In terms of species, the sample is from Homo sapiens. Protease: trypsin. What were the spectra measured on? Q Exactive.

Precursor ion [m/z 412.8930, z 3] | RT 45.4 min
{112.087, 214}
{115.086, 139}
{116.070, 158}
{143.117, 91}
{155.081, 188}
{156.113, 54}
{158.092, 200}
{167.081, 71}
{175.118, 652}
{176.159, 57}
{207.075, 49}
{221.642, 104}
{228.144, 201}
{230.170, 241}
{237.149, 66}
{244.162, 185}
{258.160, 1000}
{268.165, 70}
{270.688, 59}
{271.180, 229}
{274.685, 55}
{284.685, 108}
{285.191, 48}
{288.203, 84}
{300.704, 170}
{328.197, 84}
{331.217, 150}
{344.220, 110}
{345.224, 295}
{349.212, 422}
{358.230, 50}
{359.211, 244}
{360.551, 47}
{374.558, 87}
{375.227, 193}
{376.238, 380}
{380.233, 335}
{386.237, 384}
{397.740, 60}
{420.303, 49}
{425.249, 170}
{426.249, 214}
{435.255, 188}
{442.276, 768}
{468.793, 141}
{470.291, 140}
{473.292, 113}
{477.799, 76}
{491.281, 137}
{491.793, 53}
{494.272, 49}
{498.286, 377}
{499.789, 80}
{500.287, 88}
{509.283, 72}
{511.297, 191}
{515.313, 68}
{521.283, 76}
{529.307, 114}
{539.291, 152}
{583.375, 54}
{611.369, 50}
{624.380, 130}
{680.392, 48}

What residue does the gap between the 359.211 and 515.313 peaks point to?
The gap comes to 156.102. The residue that fits is arginine (R), residue mass 156.101.

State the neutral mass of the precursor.
The neutral mass is 1235.657 Da, from (m/z − 1.00728) × 3.

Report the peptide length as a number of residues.
8 residues.

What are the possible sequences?
1. (+229.16)-ERIS(+79.97)PGIR - almost certain

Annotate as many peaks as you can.
- immonium R-NH3, 112.087
- int(PG), 155.081
- y1-NH3, 158.092
- y1, 175.118
- y4(2+), 221.642
- tag ion, 230.170
- b2(2+), 258.160
- int(PGI), 268.165
- y2, 288.203
- y3-NH3, 328.197
- a1, 331.217
- y3, 345.224
- b4-H3PO4(2+), 349.212
- b1, 359.211
- parent-H3PO4(3+), 380.233
- b5-H3PO4(2+), 397.740
- y4-NH3, 425.249
- b6-H3PO4(2+), 426.249
- y4, 442.276
- b2-NH3, 498.286
- y5-H3PO4, 511.297
- b2, 515.313
- b3-NH3, 611.369
- y6-H3PO4, 624.380

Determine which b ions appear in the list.
b1 and b2.

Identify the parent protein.
Histone deacetylase 9 (HDAC9, Q9UKV0), residues 428 to 435.